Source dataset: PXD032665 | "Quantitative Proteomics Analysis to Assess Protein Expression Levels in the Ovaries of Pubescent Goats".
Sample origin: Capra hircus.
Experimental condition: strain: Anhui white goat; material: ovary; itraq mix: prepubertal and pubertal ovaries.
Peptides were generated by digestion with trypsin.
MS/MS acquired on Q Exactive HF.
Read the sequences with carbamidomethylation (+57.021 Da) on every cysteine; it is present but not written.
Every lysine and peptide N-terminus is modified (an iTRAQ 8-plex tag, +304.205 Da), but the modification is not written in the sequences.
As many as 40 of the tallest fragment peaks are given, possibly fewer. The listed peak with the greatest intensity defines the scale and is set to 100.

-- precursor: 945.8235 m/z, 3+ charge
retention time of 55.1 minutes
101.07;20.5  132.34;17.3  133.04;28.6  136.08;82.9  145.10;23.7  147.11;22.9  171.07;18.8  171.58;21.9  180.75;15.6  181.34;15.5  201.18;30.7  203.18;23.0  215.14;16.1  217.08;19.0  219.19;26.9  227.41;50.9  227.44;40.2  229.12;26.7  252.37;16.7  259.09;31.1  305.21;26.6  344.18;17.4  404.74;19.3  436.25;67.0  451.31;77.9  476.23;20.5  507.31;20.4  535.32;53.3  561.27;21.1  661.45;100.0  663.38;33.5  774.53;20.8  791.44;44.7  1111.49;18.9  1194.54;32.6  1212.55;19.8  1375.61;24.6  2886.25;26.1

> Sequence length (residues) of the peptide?
18 residues in total.

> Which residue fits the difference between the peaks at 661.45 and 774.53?
Spacing 113.08 -> leucine or isoleucine (L/I), residue mass 113.08.

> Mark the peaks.
m/z 451.31: y1
m/z 661.45: y3
m/z 774.53: y4
m/z 436.25: b1
m/z 535.32: b2
m/z 663.38: b3
m/z 791.44: b4
m/z 1111.49: b6
m/z 1212.55: b7
m/z 1375.61: b8
m/z 1194.54: b7-H2O
m/z 217.08: int. TD
m/z 101.07: Q immonium
m/z 133.04: C(cam) immonium
m/z 136.08: Y immonium

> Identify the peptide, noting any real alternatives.
MVQQCCTYVEEITDLPIK
Confidence: 0.99
Lower-ranked matches: none

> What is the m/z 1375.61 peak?
The peak at m/z 1375.61 belongs to b8, i.e. the first 8 residues (MVQQCCTY), charge 1+.

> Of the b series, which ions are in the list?
b1, b2, b3, b4, b6, b7 and b8.

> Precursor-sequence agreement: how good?
+0.3 ppm, based on a calculated m/z of 945.8232.

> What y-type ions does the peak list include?
y1, y3 and y4.